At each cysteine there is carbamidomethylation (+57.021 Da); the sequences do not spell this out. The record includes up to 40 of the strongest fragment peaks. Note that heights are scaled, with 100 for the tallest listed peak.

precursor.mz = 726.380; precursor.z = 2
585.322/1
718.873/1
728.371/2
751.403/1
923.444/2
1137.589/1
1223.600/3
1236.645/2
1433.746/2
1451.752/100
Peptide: KWK[hydroxyisobutyryl]EDVELYR
Assignment confidence: 0.20
Not ruled out: K[hydroxyisobutyryl]WKEDVELYR (0.20); another sequence or form (0.60)
Positional isomers that this scan does not fully resolve.
Observed mass: 1450.745 Da
Ion assignments (best match): {"923.444": "y7+", "1137.589": "y8+", "1451.752": "parent+"}

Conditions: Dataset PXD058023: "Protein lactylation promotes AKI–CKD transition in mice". Sample organism: Mus musculus. The digestion used trypsin. Source instrument: timsTOF Pro. Fragments with a clear isotope pattern were recalculated as singly charged ions.